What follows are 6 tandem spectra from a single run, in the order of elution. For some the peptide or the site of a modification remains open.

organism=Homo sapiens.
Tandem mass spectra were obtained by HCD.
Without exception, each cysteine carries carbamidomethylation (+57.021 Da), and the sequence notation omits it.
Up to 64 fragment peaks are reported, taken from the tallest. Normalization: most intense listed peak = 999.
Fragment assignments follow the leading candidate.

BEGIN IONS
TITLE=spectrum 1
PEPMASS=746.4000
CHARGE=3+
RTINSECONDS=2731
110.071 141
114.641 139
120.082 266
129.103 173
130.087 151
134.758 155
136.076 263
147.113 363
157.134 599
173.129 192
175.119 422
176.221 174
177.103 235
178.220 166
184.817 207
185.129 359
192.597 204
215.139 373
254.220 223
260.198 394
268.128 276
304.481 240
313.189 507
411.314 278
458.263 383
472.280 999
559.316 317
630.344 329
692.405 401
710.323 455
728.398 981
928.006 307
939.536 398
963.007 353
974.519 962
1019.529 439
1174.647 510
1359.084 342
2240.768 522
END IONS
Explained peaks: y1 +K (147.11); y2 +L (260.20); y4 +PD (472.28); y5 +S (559.32); y6 +A (630.34); y10 (974.52); y12 +SL (1174.65); y20(2+) (963.01); b2 +AL (185.13); b3 +Q (313.19); y1-H2O (129.10); y1-NH3 (130.09); a2 (157.13); imm. H (110.07)
Possible peptides:
1) ALQALSEGHGVSLGSSLASPDLK, probability 0.90
Molecular formula: C96H161N27O34
Calculated monoisotopic mass: 2236.1699 Da
Protein match: Nuclear receptor coactivator 2 (NCOA2, Q15596)
Protein positions: 536-558

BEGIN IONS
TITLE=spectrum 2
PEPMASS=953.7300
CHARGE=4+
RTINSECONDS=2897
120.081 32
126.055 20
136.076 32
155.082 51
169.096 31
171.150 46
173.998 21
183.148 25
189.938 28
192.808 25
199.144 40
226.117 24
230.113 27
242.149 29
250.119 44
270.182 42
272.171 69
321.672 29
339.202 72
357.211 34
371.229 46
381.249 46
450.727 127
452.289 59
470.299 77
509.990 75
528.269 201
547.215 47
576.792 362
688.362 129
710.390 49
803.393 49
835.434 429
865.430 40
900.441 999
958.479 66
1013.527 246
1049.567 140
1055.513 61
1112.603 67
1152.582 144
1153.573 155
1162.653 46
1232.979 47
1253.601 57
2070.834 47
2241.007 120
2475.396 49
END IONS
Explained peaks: y2 +PR (272.17); y6 (688.36); y7 +D (803.39); y8 +P (900.44); y8(2+) (450.73); y9 +L (1013.53); y10 +V (1112.60); y32(3+) (1152.58); b2 +VV (199.14); b3 +A (270.18); b4 +S (357.21); b5 +L (470.30); b4-H2O (339.20); b5-H2O (452.29); a2 (171.15); int(LQ) (242.15); int(VASL) (371.23)
Possible peptides:
1) VVASLPLDQSDEGSSSQKEESPSTLQVLPDSESLPR, probability 0.90
Molecular formula: C160H263N43O64
Calculated monoisotopic mass: 3810.8647 Da
Protein match: Melanoma-associated antigen 10 (MAGEA10, P43363)
Protein positions: 96-131

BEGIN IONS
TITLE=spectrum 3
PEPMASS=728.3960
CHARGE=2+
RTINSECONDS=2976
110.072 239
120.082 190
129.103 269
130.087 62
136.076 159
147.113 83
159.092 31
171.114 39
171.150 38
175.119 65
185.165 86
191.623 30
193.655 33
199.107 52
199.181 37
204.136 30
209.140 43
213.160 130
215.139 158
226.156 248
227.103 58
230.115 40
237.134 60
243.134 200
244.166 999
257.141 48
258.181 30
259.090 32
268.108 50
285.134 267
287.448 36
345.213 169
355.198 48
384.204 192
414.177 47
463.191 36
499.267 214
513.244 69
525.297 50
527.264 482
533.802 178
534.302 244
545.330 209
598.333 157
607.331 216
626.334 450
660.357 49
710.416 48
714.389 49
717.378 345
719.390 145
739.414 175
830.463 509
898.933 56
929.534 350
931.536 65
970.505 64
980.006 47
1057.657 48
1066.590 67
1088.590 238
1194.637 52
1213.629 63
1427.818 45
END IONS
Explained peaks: y1 +K (147.11); y2 +P (244.17); y3 +T (345.21); y5 +SL (545.33); y6 +N(+0.98) (660.36); y7 +G (717.38); y8 +I (830.46); y9 +V (929.53); y10 +H (1066.59); y10(2+) (533.80); y11(2+) +F (607.33); b2 +IE (243.13); b4 +FH (527.26); b5 +V (626.33); b6 +I (739.41); y1-H2O (129.10); y1-NH3 (130.09); y2-H2O (226.16); y11-H2O(2+) (598.33); a2 (215.14); a4 (499.27); p-H2O(2+) (719.39); int(IG) (171.11); int(VI-CO) (185.17); int(TP) (199.11); int(HV-CO) (209.14); int(VI) (213.16); int(HV) (237.13); int(FH-CO) (257.14); int(FH) (285.13); int(FHV) (384.20); int(EFH) (414.18); int(EFHV) (513.24); imm. H (110.07); imm. F (120.08)
Possible peptides:
1) IEFHVIGN(+0.98)SLTPK, probability 0.99
Molecular formula: C67H106N16O20
Calculated monoisotopic mass: 1454.7769 Da
Protein match: Histone acetyltransferase KAT2A (KAT2A, Q92830)
Protein positions: 499-511

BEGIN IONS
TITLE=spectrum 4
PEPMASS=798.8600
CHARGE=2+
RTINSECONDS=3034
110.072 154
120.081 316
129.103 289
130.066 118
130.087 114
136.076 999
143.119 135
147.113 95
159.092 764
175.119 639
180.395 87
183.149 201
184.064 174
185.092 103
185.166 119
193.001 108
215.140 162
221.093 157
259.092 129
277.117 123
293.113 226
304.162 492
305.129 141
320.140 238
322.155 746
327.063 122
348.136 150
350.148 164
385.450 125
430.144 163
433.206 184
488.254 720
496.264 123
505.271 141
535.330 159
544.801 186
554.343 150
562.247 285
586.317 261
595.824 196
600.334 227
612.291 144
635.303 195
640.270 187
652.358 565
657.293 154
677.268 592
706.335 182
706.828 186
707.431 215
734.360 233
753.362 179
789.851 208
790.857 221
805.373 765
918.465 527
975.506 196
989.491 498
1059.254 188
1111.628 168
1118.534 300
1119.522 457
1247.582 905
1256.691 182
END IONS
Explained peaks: y1 +R (175.12); y2 +E (304.16); y3 +E (433.21); y4 +E (562.25); y5 +D (677.27); y6 +K (805.37); y7 +L (918.47); y8 +A (989.49); y9 +E (1118.53); y10 +E (1247.58); b2 +WY (350.15); a2 (322.16); p-H2O(2+) (789.85); int(EE) (259.09); int(YE) (293.11); imm. Y (136.08); imm. W (159.09)
Possible peptides:
1) WYEEALKDEEER, probability 0.90
Molecular formula: C70H101N17O26
Calculated monoisotopic mass: 1595.7104 Da
Protein match: Melanoma-associated antigen 10 (MAGEA10, P43363)
Protein positions: 329-340

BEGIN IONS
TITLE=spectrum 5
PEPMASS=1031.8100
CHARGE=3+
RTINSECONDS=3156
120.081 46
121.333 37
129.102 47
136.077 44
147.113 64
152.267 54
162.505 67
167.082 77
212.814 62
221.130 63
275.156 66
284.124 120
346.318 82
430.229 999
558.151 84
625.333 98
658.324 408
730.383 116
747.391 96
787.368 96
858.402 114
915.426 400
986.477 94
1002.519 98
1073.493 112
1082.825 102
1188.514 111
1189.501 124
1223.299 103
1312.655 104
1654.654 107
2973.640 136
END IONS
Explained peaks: y1 +K (147.11); y4 +PGE (430.23); y6 +PM (658.32); y7 +E (787.37); y8 +A (858.40); y9 +G (915.43); y11 +SA (1073.49); y12 +D (1188.51); b7 (730.38); y1-H2O (129.10); b2-H2O (167.08); b6-H2O (625.33); int(PGE) (284.12); imm. F (120.08)
Possible peptides:
1) PSTPIFSPSMGGGSN(+0.98)SSLSLDSAGAEPMPGEK, probability 0.70
2) PSTPIFSPSMGGGSNSSLSLDSAGAEPMPGEK picked at isotope +1, probability 0.15
Deamidation and a 13C precursor both add about 1 Da.
Protein match: Histone acetyltransferase KAT2A (KAT2A, Q92830)
Protein positions: 402-433

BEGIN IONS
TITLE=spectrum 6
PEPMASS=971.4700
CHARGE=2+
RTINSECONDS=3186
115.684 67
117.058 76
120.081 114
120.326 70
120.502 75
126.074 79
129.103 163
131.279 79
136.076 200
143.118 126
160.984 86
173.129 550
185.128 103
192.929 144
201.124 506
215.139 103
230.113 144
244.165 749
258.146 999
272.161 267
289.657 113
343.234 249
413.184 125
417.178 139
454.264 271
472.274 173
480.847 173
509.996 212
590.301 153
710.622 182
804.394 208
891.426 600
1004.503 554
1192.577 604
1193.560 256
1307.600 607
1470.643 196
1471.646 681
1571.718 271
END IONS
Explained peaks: y2 +PK (244.17); y5 +QSM (590.30); y7 +DV (804.39); y8 +S (891.43); y9 +L (1004.50); y11 +GM (1192.58); y12 +D (1307.60); y13 +Y (1470.64); y14 +T (1571.72); b2 +SL (201.12); b3 +G (258.15); b5 +LT (472.27); y1-H2O (129.10); b5-H2O (454.26); a2 (173.13); int(LT) (215.14); int(GLT) (272.16); int(DGML) (417.18); imm. Y (136.08)
Possible peptides:
1) SLGLTYDGMLSDVQSMPK, probability 0.99
Molecular formula: C83H136N20O29S2
Calculated monoisotopic mass: 1940.9224 Da
Protein match: Melanoma-associated antigen 10 (MAGEA10, P43363)
Protein positions: 206-223